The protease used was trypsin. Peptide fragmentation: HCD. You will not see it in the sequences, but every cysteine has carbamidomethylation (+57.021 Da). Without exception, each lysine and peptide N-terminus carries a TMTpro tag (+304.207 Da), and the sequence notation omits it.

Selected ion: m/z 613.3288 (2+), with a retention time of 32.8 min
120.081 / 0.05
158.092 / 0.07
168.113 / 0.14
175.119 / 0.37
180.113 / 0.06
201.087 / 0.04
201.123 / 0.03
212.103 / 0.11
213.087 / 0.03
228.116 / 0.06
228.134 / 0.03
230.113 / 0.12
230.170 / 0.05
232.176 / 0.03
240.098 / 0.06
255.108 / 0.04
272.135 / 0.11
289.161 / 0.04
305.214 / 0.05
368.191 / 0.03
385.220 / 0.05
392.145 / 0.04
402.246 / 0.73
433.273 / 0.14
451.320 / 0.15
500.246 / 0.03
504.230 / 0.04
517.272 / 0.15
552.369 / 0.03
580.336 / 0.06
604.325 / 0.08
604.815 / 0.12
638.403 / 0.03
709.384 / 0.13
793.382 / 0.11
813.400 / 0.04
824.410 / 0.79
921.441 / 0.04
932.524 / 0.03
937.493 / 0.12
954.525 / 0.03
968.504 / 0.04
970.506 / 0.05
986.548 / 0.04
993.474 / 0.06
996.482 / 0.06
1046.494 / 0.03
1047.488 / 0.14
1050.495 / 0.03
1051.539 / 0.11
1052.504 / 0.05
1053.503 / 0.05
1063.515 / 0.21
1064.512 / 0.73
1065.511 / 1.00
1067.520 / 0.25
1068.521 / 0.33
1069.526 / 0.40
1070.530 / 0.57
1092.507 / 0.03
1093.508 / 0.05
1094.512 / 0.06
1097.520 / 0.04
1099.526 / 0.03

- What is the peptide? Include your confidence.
  QFEDLNR [0.99]

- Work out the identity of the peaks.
  175.119 y(1)
289.161 y(2)
402.246 y(3)
517.272 y(4)
793.382 y(6)
433.273 b(1)
580.336 b(2)
709.384 b(3)
824.410 b(4)
937.493 b(5)
1051.539 b(6)
158.092 y(1)-NH3
272.135 y(2)-NH3
385.220 y(3)-NH3
500.246 y(4)-NH3
604.325 precursor-H2O++
604.815 precursor-NH3++
392.145 FED internal
120.081 imm(F)
305.214 tag ion

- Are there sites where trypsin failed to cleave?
  Zero.

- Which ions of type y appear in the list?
  y1, y2, y3, y4 and y6.

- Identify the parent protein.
  Guanine nucleotide-binding protein G(i) subunit alpha-3 (Gnai3, Q9DC51), residues 306 to 312 (shared; other genes: 1).

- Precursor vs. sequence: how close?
  The error is +0.6 ppm relative to the theoretical m/z of 613.3284.